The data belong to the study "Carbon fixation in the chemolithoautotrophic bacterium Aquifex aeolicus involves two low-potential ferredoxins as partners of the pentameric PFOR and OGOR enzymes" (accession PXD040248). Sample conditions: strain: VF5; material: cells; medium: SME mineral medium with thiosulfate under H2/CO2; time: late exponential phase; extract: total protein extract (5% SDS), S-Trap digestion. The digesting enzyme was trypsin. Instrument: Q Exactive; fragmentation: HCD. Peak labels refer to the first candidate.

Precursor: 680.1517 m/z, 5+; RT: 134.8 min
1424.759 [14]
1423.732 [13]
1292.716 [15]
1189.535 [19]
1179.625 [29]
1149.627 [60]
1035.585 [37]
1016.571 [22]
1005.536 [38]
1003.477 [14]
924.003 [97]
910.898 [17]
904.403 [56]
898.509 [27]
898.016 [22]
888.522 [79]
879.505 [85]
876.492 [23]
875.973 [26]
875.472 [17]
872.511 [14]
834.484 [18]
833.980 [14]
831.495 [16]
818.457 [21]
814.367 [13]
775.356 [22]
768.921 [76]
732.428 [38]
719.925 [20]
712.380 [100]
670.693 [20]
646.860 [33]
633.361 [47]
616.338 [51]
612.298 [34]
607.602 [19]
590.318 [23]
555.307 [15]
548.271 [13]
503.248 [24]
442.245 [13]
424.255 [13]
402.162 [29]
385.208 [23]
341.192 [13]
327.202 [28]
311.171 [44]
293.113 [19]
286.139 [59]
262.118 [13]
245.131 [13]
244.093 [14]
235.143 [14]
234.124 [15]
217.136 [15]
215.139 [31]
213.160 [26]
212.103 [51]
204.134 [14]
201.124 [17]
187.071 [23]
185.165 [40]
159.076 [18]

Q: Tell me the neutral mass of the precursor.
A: 3395.722 Da = 5 × (m/z − 1.00728).

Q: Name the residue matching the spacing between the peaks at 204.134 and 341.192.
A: The separation is 137.058, consistent with histidine (H) at residue mass 137.059.

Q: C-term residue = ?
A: K, that is, lysine.

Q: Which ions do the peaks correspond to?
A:
b2	159.076
int(VI-CO)	185.165
int(GE)	187.071
y2	204.134
int(PN)	212.103
int(VI)	213.160
int(IT)	215.139
int(IM-CO)	217.136
int(DQ)	244.093
int(IM)	245.131
int(EVG)	286.139
int(YE)	293.113
int(PNV)	311.171
int(NVI)	327.202
y3	341.192
int(VGEV)	385.208
b4	402.162
int(PNVI)	424.255
y4	442.245
int(PIYE)	503.248
y10 2+	590.318
b6	612.298
y16 3+	616.338
y11 2+	646.860
y17 3+	670.693
y12 2+	712.380
y13 2+	768.921
b7	775.356
y14 2+	818.457
y15 2+	875.472
y15 2+ 13C	875.973
y8	879.505
b8	904.403
y16 2+	924.003
b9	1003.477
y17 2+	1005.536
y9	1016.571
y10	1179.625
b11	1189.535
y11	1292.716

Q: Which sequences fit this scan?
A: ASDQPIYEVGEVVYPNVIMIYHPQVITHGK
Estimated probability: 0.99

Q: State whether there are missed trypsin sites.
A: None.

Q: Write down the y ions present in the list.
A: y2, y3, y4, y8, y9, y10, y11, y12, y13, y14, y15, y16 and y17.

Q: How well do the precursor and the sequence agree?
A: Calculated m/z: 680.1518; error: -0.1 ppm.